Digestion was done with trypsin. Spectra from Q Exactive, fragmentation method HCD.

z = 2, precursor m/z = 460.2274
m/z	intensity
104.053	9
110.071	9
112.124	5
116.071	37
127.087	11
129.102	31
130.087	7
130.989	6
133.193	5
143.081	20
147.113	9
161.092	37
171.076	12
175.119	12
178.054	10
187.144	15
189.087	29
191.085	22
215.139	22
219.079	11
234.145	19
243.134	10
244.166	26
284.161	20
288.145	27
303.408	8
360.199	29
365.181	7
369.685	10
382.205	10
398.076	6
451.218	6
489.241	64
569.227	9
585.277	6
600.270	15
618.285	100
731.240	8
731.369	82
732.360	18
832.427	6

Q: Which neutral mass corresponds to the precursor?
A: The expression (m/z − 1.00728) × 2 evaluates to 918.440 Da.

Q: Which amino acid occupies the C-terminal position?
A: Arginine (R).

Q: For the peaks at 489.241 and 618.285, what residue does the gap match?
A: The spacing of 129.044 matches glutamate (E), whose residue mass is 129.043.

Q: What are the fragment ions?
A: 175.119: y1 +R; 360.199: y3 +GQ; 489.241: y4 +E; 618.285: y5 +E; 731.369: y6 +L; 189.087: b2 +ST; 600.270: y5-H2O; 171.076: b2-H2O; 284.161: b3-H2O; 161.092: a2; 187.144: internal TL-CO; 215.139: internal TL; 243.134: internal LE

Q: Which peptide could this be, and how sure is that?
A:
#1 STLEEGQR (prob. 99%)

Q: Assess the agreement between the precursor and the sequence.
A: By calculation the m/z is 460.2276, which means an error of -0.5 ppm.

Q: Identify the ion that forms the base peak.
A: m/z 618.285 is due to y5, that is, the last 5 residues (EEGQR), charge 1+.